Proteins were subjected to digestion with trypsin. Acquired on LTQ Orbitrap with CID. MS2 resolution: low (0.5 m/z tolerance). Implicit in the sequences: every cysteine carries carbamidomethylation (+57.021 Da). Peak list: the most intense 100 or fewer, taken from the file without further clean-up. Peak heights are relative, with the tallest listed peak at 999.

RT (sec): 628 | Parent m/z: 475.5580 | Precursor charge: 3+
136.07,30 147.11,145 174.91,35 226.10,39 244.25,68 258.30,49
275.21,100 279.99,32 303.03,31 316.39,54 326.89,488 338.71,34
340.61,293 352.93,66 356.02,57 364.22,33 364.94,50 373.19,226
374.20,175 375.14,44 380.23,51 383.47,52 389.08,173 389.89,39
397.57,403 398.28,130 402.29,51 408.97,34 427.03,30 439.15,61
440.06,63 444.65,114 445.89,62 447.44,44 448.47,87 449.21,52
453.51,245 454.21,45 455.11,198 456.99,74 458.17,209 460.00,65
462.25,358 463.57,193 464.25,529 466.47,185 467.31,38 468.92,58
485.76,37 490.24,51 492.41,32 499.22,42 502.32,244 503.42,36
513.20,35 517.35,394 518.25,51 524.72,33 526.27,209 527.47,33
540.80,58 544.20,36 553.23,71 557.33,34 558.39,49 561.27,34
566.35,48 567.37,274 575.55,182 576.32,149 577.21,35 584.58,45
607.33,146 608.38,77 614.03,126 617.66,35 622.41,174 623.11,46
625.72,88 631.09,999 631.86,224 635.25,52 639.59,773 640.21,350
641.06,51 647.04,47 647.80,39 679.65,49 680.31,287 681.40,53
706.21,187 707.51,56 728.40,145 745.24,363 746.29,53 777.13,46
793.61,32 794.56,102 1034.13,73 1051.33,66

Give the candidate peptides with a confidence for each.
MRNDYNEQVQK
Certainty: almost certain
Not ruled out: none

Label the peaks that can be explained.
631.09 -> y5 or b10-H2O^2, 639.59 -> b10^2, 397.57 -> b6^2, 517.35 -> b4 or b8-H2O^2, 745.24 -> y6, 462.25 -> b7^2, 340.61 -> b5^2, 680.31 -> b5, 502.32 -> y4, 373.19 -> y6^2, 526.27 -> b8^2, 455.11 -> y7^2, 575.55 -> b9^2, 147.11 -> y1, 794.56 -> b6, 275.21 -> y2, 1051.33 -> b8, 681.40 -> b5+i, 746.29 -> y6+i, 402.29 -> b3, 499.22 -> b4-H2O, 503.42 -> y4+i, 136.07 -> immonium Y

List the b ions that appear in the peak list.
b3, b5, b6, b7, b8, b9 and b10.